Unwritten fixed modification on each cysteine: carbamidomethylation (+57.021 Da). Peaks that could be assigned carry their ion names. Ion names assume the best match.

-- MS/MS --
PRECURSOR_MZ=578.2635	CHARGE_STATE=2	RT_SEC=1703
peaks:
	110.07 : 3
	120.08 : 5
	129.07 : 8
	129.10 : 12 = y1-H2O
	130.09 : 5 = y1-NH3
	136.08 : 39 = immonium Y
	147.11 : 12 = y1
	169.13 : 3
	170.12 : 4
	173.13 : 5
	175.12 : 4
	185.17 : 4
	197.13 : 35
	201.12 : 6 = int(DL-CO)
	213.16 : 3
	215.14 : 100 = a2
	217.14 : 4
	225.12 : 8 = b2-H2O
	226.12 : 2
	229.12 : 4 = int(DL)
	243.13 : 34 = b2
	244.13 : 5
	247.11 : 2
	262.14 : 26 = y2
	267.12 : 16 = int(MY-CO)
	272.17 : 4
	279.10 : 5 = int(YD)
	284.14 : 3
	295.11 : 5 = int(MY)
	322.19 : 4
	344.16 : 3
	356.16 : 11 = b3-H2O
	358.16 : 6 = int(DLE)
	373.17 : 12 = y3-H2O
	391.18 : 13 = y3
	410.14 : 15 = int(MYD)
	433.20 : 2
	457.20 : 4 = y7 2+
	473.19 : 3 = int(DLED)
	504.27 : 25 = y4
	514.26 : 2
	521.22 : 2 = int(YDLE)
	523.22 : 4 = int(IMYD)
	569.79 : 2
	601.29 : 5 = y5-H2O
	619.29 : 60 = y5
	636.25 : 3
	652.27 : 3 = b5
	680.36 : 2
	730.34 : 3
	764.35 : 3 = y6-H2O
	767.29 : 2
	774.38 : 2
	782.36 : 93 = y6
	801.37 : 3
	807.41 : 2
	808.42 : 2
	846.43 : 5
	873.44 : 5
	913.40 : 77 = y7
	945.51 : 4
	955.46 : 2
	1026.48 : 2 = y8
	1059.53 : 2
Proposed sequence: EIMYDLEDK, near certain
Modifications: none; Error: -3.5 ppm; Explained intensity: 81%; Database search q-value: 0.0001; Precursor neutral mass: 1154.512 Da

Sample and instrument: Organism(s): Scophthalmus maximus. Recorded for this sample: material: liver lipid droplets; time: 48 hours post-injection; treatment: PBS injection (control). For digestion, trypsin was used. Instrument: Q Exactive HF; fragmentation: HCD.